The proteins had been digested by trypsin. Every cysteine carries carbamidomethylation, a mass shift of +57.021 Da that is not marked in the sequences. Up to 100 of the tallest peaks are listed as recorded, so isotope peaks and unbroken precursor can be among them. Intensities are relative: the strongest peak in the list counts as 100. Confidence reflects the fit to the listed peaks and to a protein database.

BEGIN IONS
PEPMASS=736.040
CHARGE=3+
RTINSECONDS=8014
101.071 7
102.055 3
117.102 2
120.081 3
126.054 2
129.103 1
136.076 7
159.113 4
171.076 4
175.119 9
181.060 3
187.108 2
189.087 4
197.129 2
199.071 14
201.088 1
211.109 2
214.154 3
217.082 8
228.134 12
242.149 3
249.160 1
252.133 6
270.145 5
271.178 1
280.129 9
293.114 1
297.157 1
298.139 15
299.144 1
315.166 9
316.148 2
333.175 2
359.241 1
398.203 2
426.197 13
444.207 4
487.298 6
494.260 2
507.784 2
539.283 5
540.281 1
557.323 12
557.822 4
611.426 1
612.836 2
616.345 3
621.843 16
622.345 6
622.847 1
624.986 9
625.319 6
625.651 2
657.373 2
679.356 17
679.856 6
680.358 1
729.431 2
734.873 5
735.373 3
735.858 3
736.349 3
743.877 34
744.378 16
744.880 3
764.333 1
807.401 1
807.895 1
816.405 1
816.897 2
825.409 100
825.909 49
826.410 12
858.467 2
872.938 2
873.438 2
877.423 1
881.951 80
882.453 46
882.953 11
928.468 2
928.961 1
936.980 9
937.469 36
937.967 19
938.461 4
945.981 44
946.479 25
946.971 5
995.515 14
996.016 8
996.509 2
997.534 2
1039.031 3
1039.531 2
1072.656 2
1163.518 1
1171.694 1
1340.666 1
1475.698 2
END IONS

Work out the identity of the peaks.
imm. Q	101.071
a1	102.055
imm. Y	136.076
int(SV-CO)	159.113
y1	175.119
int(SV)	187.108
a2	189.087
b2-H2O	199.071
int(QL-CO)	214.154
b2	217.082
int(VQ)	228.134
int(QL)	242.149
y2-NH3	271.178
int(YE)	293.114
int(SVQ-H2O)	297.157
b3-H2O	298.139
b3-H2O M+1	299.144
int(SVQ)	315.166
b3	316.148
y3	359.241
b4-H2O	426.197
b4	444.207
y4	487.298
y8²⁺	507.784
b5-H2O	539.283
b5-H2O M+1	540.281
y9²⁺	557.323
y9²⁺ M+1	557.822
y10-H2O²⁺	612.836
y5	616.345
y10²⁺	621.843
y10²⁺ M+1	622.345
y10²⁺ M+2	622.847
y11²⁺	679.356
y11²⁺ M+1	679.856
y11²⁺ M+2	680.358
y6	729.431
y12²⁺	743.877
y12²⁺ M+1	744.378
y12²⁺ M+2	744.880
y13-H2O²⁺	816.405
y13-NH3²⁺	816.897
y13²⁺	825.409
y13²⁺ M+1	825.909
y13²⁺ M+2	826.410
y7	858.467
y14-NH3²⁺	873.438
y14²⁺	881.951
y14²⁺ M+1	882.453
y14²⁺ M+2	882.953
y15-H2O²⁺	936.980
y15-NH3²⁺	937.469
y15-NH3²⁺ M+1	937.967
y15-NH3²⁺ M+2	938.461
y15²⁺	945.981
y15²⁺ M+1	946.479
y16²⁺	995.515
y16²⁺ M+1	996.016
y16²⁺ M+2	996.509
y8-NH3	997.534
y17²⁺	1039.031
y17²⁺ M+1	1039.531

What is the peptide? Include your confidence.
ESVQLYEDEVRELEQALR
Estimated probability: 0.99

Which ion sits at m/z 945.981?
m/z 945.981 is identified as y15²⁺, representing the last 15 residues (QLYEDEVRELEQALR), charge 2+.

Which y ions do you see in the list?
y1, y3, y4, y5, y6, y7, y8, y9, y10, y11, y12, y13, y14, y15, y16 and y17.

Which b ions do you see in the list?
b2, b3 and b4.